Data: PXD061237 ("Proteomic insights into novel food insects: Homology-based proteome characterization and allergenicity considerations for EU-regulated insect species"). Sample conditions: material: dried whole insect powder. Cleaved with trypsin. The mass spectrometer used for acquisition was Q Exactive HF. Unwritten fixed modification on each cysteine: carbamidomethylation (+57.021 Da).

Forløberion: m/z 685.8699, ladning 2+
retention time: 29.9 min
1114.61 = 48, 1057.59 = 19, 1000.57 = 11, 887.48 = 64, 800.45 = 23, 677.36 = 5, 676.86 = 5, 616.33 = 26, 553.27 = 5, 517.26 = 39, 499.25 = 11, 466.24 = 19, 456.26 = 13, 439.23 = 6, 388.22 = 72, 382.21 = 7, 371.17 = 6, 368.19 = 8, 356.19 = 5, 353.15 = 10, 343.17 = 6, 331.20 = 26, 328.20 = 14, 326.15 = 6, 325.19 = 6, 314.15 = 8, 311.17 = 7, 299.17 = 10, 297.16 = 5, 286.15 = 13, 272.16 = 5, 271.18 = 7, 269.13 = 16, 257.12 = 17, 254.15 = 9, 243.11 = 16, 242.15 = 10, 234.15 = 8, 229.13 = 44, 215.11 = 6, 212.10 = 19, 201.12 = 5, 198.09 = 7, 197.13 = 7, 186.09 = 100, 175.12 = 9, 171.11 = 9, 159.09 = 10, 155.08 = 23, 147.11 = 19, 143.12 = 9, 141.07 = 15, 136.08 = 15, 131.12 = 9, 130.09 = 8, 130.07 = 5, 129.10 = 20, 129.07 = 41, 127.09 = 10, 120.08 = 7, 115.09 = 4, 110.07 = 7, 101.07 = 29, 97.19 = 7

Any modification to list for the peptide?
No.

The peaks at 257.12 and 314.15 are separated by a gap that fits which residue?
The match is glycine (G): gap 57.03, residue mass 57.02.

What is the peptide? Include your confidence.
GAGAGGLSLAVEGPSK, secure

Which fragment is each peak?
m/z 186.09: b3
m/z 388.22: y4
m/z 887.48: y9
m/z 1114.61: y12
m/z 229.13: a4
m/z 129.07: b2
m/z 517.26: y5
m/z 101.07: a2
m/z 616.33: y6
m/z 331.20: y3
m/z 155.08: internal GP
m/z 800.45: y8
m/z 129.10: y1-H2O
m/z 147.11: y1
m/z 466.24: b7-H2O
m/z 1057.59: y11
m/z 257.12: b4
m/z 243.11: internal GAGG
m/z 286.15: a5
m/z 1000.57: y10
m/z 127.09: internal GP-CO
m/z 353.15: b6-H2O
m/z 299.17: internal AGGL
m/z 254.15: internal SLA-H2O
m/z 143.12: internal GL-CO
m/z 171.11: internal GL
m/z 130.09: y1-NH3
m/z 314.15: b5
m/z 234.15: y2
m/z 343.17: a6
m/z 371.17: b6
m/z 201.12: internal LS
m/z 272.16: internal SLA
m/z 553.27: b8-H2O
m/z 677.36: precursor-H2O 2+ M+1
m/z 676.86: precursor-H2O 2+

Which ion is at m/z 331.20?
m/z 331.20 is labelled y3, which refers to the last 3 residues (PSK), charge 1+.

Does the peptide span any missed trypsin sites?
No.

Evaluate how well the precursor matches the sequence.
The calculated value is m/z 685.8673, and the resulting error is +3.7 ppm.

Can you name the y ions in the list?
y1, y2, y3, y4, y5, y6, y8, y9, y10, y11 and y12.